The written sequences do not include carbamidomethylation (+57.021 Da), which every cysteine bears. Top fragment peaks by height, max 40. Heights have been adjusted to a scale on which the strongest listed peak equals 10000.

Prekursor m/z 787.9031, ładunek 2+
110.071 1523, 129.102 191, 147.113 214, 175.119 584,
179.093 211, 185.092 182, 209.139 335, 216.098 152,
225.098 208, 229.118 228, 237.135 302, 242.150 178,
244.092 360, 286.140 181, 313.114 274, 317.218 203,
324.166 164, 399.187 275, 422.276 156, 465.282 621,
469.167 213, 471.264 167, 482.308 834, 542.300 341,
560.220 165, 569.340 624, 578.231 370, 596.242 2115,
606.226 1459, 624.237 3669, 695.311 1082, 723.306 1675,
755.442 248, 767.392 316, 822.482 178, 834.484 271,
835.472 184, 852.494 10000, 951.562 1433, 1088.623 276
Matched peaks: y1 at 175.119, y4 at 482.308, y5 at 569.340, y7 at 755.442, y8 at 852.494, y9 at 951.562, y10 at 1088.623, b4 at 313.114, b7 at 624.237, b8 at 723.306, y4-NH3 at 465.282, y8-H2O at 834.484, y8-NH3 at 835.472, b6-H2O at 469.167, b7-H2O at 606.226, a7 at 596.242, a8 at 695.311, int PS at 185.092, int HV-CO at 209.139, int SH at 225.098, int HV at 237.135, int SHV at 324.166, imm. H at 110.071
ID: (-17.03)-QGSGSSHVPSVSPPIR - very high
PTMs: cyclisation to pyroglutamate on the N-terminus; Chemical formula: C67H107N21O23; Bonds covered: 8 of 15; From protein: Basement membrane-specific heparan sulfate proteoglycan core protein (HSPG2, P98160); Location: 2618-2633; Organism: Homo sapiens; Measured neutral mass: 1573.792 Da

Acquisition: Sample origin: Homo sapiens. The sample: clinical group: histologically normal; time: adult; material: lung; extract: basic reversed-phase peptide fractionation; method: basic reversed-phase fractionation, LTQ Orbitrap Velos; fraction: 06. The fragments were produced by HCD.